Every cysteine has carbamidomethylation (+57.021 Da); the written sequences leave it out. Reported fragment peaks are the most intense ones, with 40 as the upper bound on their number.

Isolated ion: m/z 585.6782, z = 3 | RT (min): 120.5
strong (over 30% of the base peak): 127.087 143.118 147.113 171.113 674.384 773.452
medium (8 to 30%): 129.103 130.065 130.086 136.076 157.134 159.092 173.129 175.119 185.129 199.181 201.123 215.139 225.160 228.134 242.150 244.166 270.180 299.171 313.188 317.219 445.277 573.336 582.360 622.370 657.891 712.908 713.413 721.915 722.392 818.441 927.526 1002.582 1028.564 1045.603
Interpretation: [Carbamyl]-GLVQALQTKVTQQGLK
Certainty: 0.98
Other contenders: none found
Modified residues: carbamylation on the N-terminus
Molecular formula: C76H135N23O24
Precursor mass error: +4.4 ppm
Explained intensity: 40%
Bond coverage: 9 of 15
Protein: Fatty acid synthase (FASN, P49327)
Position in protein: 1143-1158
Measured neutral mass: 1754.013 Da
Explained peaks:
  129.103 y1-H2O
  130.086 y1-NH3
  147.113 y1
  299.171 VQA internal
  313.188 b3
  317.219 y3
  445.277 y4
  573.336 y5
  622.370 y11++
  657.891 y12++
  674.384 y6
  713.413 y13-NH3++
  721.915 y13++
  773.452 y7

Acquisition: The sample comes from Homo sapiens. Conditions of this sample: material: glioblastoma cell line cells. Dissociation method: HCD.